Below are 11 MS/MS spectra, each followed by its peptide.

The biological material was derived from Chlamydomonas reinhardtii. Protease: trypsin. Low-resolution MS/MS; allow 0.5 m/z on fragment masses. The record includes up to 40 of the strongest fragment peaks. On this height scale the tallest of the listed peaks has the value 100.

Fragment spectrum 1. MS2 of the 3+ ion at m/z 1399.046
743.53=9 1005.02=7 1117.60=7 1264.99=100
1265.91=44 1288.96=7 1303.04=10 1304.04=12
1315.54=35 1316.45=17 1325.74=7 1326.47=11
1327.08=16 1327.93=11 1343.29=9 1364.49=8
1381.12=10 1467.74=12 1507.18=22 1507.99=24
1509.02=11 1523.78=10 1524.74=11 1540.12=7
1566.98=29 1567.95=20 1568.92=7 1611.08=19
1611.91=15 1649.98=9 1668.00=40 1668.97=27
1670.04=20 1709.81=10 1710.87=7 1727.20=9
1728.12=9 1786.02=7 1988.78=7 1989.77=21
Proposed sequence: RGGPLSLTSPDMLAAVTPPVQGVQLSVMQFMENPDAATLR
Confidence: strong, 90%
Competing matches: none in contention
Order taken from the database: R1-L13, P18-L25, S26-V27, M28-F30, M31-N33, P34-R40
Fragment matches: 743.53 y7, 1117.60 y10, 1264.99 y23²⁺, 1315.54 y24²⁺, 1325.74 b13, 1467.74 b15, 1523.78 y13, 1524.74 y13 13C, 1540.12 b30²⁺, 1566.98 b16, 1567.95 b16 13C, 1649.98 b17-H2O, 1668.00 b17, 1668.97 b17 13C, 1709.81 y15, 1710.87 y15 13C, 1727.20 b33²⁺

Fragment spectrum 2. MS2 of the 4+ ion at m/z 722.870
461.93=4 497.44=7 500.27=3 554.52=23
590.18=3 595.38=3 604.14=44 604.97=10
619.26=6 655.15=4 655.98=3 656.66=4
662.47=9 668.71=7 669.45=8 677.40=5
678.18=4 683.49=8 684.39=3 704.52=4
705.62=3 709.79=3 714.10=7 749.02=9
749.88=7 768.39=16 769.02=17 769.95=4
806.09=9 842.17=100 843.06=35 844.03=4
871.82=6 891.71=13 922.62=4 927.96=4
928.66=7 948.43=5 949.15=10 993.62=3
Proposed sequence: FLAHLTPAAANVFVADSSFAGSTTHVEK
Confidence: strong, 90%
Competing matches: none in contention
Order taken from the database: F1-A9, V14-K28
Fragment matches: 554.52 b11²⁺, 604.14 b12²⁺, 768.39 y15²⁺, 842.17 y16²⁺, 891.71 y17²⁺, 922.62 b9, 948.43 y18²⁺, 993.62 b10

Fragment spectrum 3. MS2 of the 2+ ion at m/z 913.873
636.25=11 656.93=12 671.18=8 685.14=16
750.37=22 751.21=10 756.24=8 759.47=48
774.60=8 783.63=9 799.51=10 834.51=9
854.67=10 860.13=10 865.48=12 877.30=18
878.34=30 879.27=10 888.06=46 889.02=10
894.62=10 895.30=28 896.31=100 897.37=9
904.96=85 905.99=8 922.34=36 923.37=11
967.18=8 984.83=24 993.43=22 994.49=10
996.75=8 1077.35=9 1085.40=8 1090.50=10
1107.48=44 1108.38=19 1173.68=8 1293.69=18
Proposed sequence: QC(+57.02)GSTWNAGDNC(+57.02)MLGR
Confidence: strong, 90%
Competing matches: none in contention
Order taken from the database: Q1-T5, C12-R16
Fragment matches: 636.25 y5, 750.37 y6, 751.21 y6 13C, 834.51 b7, 865.48 y7, 904.96 precursor-H2O²⁺, 922.34 y8, 923.37 y8 13C, 993.43 y9, 994.49 y9 13C, 1077.35 b10, 1090.50 y10-NH3, 1107.48 y10, 1108.38 y10 13C, 1173.68 b11-H2O, 1293.69 y11

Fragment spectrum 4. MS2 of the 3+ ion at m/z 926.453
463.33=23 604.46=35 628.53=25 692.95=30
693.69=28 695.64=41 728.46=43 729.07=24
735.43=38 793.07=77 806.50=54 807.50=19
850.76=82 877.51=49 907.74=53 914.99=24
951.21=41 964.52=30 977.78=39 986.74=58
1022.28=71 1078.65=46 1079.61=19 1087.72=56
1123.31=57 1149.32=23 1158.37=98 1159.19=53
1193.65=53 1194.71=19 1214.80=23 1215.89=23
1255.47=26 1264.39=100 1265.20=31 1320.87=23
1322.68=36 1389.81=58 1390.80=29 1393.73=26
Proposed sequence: HLVIPHLGASTEEAEDNSAAMAADTVK
Confidence: very strong, 99%
Competing matches: none in contention
Order taken from the database: P5-E12, A23-K27
Fragment matches: 463.33 b4, 604.46 y6, 628.53 b12²⁺, 692.95 b13²⁺, 728.46 b14²⁺, 735.43 y7, 793.07 b15²⁺, 806.50 y8, 807.50 y8 13C, 850.76 b16²⁺, 877.51 y9, 907.74 b17²⁺, 951.21 b18²⁺, 964.52 y10, 986.74 b19²⁺, 1022.28 b20²⁺, 1078.65 y11, 1079.61 y11 13C, 1087.72 b21²⁺, 1123.31 b22²⁺, 1149.32 y23-H2O²⁺, 1158.37 y23²⁺, 1193.65 y12, 1194.71 y12 13C, 1214.80 y24²⁺, 1264.39 y25²⁺, 1320.87 y26²⁺, 1322.68 y13, 1393.73 y14

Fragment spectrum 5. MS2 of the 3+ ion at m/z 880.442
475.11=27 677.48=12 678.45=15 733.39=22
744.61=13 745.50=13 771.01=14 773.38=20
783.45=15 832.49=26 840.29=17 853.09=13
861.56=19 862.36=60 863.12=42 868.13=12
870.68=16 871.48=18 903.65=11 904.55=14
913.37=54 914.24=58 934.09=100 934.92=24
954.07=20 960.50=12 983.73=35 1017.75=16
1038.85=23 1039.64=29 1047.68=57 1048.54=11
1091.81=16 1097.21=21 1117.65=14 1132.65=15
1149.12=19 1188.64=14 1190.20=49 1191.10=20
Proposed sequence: LFDAVQVPLHDSEGGGGGAVQFDPVK
Confidence: very strong, 99%
Competing matches: none in contention
Order taken from the database: L1-F2, Q6-V7, L9-E13, Q21-F22, P24-K26
Fragment matches: 733.39 y6, 773.38 b7, 783.45 b15²⁺, 832.49 y7, 870.68 b8, 903.65 y8, 904.55 b19²⁺, 934.09 y19²⁺, 954.07 b20²⁺, 960.50 y9, 983.73 y20²⁺ or b9, 1017.75 y10, 1047.68 y21²⁺, 1091.81 b22²⁺, 1097.21 y22²⁺, 1132.65 y23²⁺, 1149.12 b23²⁺, 1188.64 y13, 1190.20 y24²⁺

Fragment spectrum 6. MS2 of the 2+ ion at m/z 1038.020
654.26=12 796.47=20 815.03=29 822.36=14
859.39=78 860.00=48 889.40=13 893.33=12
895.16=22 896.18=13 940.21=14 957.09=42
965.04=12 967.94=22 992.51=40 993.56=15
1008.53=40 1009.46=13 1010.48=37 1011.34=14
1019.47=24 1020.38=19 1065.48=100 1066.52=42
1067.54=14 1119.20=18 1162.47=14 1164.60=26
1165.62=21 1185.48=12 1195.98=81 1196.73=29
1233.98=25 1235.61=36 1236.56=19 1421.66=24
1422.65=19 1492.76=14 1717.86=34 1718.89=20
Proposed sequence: GGATAPGAAWAVGPDGGLGGGPGPK
Confidence: strong, 90%
Competing matches: none in contention
Order taken from the database: G1-T4, P6-A8, A11-V12, P14-D15, G16-K25
Fragment matches: 654.26 b9, 796.47 y10, 822.36 b10-H2O, 859.39 y20²⁺, 893.33 b11-H2O, 895.16 y21²⁺, 992.51 b12-H2O, 993.56 b12-H2O 13C, 1008.53 y12, 1009.46 y12 13C, 1010.48 b12, 1011.34 b12 13C, 1065.48 y13, 1066.52 y13 13C, 1067.54 b13, 1164.60 y14 or b14, 1235.61 y15, 1236.56 y15 13C, 1421.66 y16, 1422.65 y16 13C, 1492.76 y17, 1717.86 y20, 1718.89 y20 13C

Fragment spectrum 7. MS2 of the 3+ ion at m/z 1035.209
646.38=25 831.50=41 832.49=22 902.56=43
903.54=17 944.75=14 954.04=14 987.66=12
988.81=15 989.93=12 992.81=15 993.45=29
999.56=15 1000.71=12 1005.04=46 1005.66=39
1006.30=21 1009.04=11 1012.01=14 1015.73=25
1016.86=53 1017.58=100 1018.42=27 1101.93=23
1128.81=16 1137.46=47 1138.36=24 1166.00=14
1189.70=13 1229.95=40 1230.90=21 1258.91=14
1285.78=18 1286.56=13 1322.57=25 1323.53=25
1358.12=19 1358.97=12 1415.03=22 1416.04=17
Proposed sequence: RLTDAQIELFLLDWSSSLIAGQGQANTR
Confidence: strong, 90%
Competing matches: none in contention
Order taken from the database: R1-S17, G23-Q24, A25-N26, T27-R28
Fragment matches: 646.38 y6, 831.50 y8, 832.49 y8 13C, 902.56 y9, 903.54 y9 13C, 988.81 b17²⁺, 1015.73 y10, 1101.93 b19²⁺, 1128.81 y11, 1137.46 b20²⁺, 1166.00 b21²⁺, 1229.95 b22²⁺, 1285.78 y13-NH3, 1322.57 b24²⁺, 1415.03 b26²⁺

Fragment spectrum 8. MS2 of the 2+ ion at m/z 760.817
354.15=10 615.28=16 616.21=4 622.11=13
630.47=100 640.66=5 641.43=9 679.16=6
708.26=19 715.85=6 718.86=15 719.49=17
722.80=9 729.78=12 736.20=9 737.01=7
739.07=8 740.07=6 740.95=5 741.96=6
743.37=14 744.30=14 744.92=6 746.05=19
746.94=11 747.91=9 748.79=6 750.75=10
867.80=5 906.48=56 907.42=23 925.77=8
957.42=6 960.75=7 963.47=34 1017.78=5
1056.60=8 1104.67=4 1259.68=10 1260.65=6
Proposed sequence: TC(+57.02)PQQPPSC(+57.02)GC(+57.02)TK
Confidence: strong, 90%
Competing matches: none in contention
Order taken from the database: T1-C2, P3-Q5, P6-C9, G10-K13
Fragment matches: 615.28 b5, 616.21 b5 13C, 630.47 y11²⁺, 906.48 y8, 907.42 y8 13C, 1056.60 b9, 1259.68 y11, 1260.65 y11 13C

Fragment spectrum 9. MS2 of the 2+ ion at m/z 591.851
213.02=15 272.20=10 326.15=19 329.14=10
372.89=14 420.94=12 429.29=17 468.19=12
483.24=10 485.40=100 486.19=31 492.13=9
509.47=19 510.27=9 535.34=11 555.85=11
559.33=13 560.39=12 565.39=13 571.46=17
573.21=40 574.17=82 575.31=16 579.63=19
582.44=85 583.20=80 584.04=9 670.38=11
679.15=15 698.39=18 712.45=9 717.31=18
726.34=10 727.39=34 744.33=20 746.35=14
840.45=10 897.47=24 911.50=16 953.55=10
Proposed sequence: LVLLGSDGRPR
Confidence: very strong, 99%
Competing matches: none in contention
Order taken from the database: G5-D7, G8-R9, P10-R11
Fragment matches: 213.02 b2, 272.20 y2, 326.15 b3, 372.89 y7²⁺, 429.29 y8²⁺, 485.40 y4, 535.34 y10²⁺, 565.39 b6-H2O, 582.44 precursor-H2O²⁺, 670.38 y6-NH3 or a7, 698.39 b7, 726.34 y7-H2O, 744.33 y7, 840.45 y8-NH3, 911.50 b9, 953.55 y9-NH3

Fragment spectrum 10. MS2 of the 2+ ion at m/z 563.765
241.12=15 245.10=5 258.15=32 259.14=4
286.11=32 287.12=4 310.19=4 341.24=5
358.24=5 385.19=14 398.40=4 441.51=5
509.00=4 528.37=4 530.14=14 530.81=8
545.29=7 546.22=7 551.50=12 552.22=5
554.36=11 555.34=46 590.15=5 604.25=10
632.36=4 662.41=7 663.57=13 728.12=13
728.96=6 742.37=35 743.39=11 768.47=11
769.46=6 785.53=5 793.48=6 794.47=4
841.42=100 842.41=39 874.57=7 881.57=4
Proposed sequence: WVVGMDEYK
Confidence: very strong, 98%
Competing matches: none in contention
Order taken from the database: W1-V2, G4-M5, D6-E7, Y8-K9
Fragment matches: 258.15 a2, 286.11 b2, 310.19 y2, 385.19 b3, 545.29 a5, 554.36 y4, 742.37 y6, 743.39 y6 13C, 841.42 y7, 842.41 y7 13C

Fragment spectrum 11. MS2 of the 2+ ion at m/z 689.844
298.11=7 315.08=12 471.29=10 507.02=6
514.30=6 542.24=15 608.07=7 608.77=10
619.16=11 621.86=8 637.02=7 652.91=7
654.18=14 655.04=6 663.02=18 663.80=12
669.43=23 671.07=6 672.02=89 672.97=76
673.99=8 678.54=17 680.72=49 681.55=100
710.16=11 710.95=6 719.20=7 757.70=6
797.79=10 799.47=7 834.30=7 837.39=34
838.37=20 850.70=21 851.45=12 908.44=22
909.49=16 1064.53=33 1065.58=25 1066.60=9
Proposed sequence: WQGVAPPDAFYK
Confidence: strong, 90%
Competing matches: none in contention
Order taken from the database: W1-Q2, G3-V4, P6-D8, A9-K12
Fragment matches: 298.11 b2-NH3, 315.08 b2, 471.29 b4, 514.30 a5, 542.24 b5, 680.72 precursor-H2O²⁺, 719.20 b7-NH3, 834.30 b8-NH3, 837.39 y7, 838.37 y7 13C, 851.45 b8, 908.44 y8, 909.49 y8 13C, 1064.53 y10, 1065.58 y10 13C